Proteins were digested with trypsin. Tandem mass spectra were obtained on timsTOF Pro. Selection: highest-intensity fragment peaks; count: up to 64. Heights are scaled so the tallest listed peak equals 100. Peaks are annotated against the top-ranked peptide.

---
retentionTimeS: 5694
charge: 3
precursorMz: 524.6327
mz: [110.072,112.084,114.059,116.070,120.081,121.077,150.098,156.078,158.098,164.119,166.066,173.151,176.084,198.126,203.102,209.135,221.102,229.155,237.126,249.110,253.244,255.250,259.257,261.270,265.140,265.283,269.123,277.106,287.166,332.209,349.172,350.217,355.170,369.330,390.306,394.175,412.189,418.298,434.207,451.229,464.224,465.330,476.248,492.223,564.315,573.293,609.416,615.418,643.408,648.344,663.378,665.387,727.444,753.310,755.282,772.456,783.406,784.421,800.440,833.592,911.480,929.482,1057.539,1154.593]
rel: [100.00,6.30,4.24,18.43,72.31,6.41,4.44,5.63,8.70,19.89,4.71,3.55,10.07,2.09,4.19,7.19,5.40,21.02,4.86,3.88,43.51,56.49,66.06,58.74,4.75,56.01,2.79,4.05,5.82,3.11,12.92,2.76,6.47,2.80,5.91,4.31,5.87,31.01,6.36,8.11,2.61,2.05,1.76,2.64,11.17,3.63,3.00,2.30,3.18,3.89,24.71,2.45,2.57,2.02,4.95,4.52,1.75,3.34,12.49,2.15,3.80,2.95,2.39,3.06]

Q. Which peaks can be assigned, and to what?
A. 110.07 (imm(H)), 120.08 (imm(F)), 418.30 (b1), 663.38 (y5), 800.44 (y6), 564.32 (y4), 451.23 (y3), 434.21 (y3-NH3), 390.31 (a1), 772.46 (b4), 911.48 (y7-H2O), 643.41 (b3), 1154.59 (y9), 929.48 (y7), 350.22 (internal-HVL), 492.22 (internal-PQEH), 1057.54 (y8), 615.42 (a3), 783.41 (y6-NH3)

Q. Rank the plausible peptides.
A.
  [+304.2071]-LPQEHVLFER: 99%

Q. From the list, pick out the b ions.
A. b1, b3 and b4.

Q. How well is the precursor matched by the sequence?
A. Theory gives m/z 524.6337; the error is then -1.9 ppm.